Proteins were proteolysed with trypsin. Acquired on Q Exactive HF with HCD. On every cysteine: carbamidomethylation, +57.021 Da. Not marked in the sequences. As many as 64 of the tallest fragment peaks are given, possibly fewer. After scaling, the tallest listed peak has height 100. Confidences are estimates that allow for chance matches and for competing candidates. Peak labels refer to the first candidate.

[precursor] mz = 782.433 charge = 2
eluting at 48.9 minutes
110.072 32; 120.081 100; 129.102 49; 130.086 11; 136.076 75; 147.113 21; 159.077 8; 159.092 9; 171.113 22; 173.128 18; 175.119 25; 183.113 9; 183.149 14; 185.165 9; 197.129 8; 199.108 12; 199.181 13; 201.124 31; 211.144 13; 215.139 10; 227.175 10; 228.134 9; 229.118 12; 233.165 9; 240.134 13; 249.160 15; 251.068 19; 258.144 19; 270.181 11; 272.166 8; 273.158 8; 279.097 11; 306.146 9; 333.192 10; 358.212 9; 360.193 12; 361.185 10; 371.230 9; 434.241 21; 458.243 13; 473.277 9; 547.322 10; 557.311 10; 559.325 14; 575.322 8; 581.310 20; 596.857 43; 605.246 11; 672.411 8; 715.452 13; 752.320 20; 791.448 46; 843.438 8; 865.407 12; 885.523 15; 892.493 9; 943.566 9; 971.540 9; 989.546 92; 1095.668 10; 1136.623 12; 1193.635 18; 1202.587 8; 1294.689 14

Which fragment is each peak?
147.113,y1
333.192,y2
434.241,y3
581.310,y4
791.448,y6
892.493,y7
989.546,y8
1136.623,y9
1193.635,y10
1294.689,y11
171.113,b2
270.181,b3
371.230,b4
575.322,b6
129.102,y1-H2O
130.086,y1-NH3
971.540,y8-H2O
557.311,b6-H2O
547.322,a6
240.134,int GVT-H2O
258.144,int GVT
306.146,int TGF
358.212,int PIF
120.081,F immonium
159.092,W immonium

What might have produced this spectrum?
- LGVTGFPTPIFTWK | 99%

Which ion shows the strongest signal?
You are looking at F immonium at m/z 120.081, which corresponds to the immonium ion of phenylalanine.

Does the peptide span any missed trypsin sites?
None.